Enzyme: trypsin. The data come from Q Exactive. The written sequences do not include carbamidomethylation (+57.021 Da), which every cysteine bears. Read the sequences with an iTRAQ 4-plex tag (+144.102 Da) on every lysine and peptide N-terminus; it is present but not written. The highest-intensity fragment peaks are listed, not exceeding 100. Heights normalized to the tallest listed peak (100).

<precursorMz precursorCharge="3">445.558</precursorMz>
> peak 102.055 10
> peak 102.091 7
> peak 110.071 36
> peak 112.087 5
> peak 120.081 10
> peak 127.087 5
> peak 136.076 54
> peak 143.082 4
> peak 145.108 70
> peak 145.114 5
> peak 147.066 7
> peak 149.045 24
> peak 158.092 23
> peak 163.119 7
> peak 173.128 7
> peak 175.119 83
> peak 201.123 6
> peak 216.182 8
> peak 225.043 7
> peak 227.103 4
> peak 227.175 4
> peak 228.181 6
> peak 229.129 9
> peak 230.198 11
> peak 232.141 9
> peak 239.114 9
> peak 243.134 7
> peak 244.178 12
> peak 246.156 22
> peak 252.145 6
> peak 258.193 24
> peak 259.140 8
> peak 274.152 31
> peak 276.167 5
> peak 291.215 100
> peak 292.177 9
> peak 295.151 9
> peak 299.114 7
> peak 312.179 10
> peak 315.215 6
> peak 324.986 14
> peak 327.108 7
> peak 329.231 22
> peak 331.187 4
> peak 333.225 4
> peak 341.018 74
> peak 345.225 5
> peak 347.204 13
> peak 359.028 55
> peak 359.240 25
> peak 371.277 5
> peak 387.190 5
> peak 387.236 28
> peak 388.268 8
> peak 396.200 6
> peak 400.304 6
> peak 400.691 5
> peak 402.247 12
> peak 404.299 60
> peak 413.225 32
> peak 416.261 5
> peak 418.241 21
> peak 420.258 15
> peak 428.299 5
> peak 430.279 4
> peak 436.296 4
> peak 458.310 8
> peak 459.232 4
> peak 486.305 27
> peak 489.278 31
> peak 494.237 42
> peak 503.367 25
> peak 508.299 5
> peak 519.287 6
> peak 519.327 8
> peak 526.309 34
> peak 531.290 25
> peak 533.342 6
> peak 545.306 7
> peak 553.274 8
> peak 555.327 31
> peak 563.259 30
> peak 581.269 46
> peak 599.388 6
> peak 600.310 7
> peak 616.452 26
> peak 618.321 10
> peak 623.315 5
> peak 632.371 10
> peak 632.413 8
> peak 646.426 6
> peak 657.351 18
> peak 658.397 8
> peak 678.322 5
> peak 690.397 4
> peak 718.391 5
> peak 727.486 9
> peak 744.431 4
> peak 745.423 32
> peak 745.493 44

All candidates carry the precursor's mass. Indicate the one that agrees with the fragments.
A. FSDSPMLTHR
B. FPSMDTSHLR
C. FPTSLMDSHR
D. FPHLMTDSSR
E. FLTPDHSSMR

Select A (FSDSPMLTHR). Matched b and y ions: 9 for A, 2 for B, 4 for C, 2 for D and 3 for E.

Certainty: 99%
Peak labels: immonium H = 110.07; immonium R-NH3 = 112.09; immonium F = 120.08; whole tag = 145.11; y1-NH3 = 158.09; y1 = 175.12; b1 = 292.18; y2-NH3 = 295.15; y2 = 312.18; y3-NH3 = 396.20; y3 = 413.23; b3 = 494.24; y4-H2O = 508.30; y4 = 526.31; a4 = 553.27; b4-H2O = 563.26; b4 = 581.27; y5 = 657.35; b5 = 678.32